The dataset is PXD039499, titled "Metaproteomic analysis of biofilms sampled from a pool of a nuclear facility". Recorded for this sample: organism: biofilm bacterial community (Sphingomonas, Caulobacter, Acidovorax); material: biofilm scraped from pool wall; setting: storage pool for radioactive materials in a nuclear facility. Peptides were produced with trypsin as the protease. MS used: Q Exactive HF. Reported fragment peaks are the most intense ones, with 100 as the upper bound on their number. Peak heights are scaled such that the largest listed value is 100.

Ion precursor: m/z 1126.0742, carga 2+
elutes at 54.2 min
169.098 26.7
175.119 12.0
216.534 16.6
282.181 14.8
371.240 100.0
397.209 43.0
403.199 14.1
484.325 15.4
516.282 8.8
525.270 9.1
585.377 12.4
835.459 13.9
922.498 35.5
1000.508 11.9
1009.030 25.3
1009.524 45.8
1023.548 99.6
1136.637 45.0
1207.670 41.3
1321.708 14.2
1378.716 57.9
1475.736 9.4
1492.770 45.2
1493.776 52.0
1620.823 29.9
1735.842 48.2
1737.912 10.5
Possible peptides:
#1 FSPALDQNGNAITSSYTLPVR | 99%
Chemical formula: C99H155N27O33 | Calculated monoisotopic mass: 2250.1281 Da | Error: +2.6 ppm | Share of listed intensity explained: 97% | Measured neutral mass: 2250.134 Da
Labelled peaks: int PA (169.098), y1 (175.119), int PAL (282.181), y3 (371.240), int PALD (397.209), b4 (403.199), y4 (484.325), b5 (516.282), int PALDQ (525.270), y5 (585.377), y7 (835.459), y8 (922.498), y19-NH3(2+) (1000.508), y19(2+) (1009.030), y19(2+) isotope (1009.524), y9 (1023.548), y10 (1136.637), y11 (1207.670), y12 (1321.708), y13 (1378.716), y14-NH3 (1475.736), y14 (1492.770), y14 isotope (1493.776), y15 (1620.823), y16 (1735.842)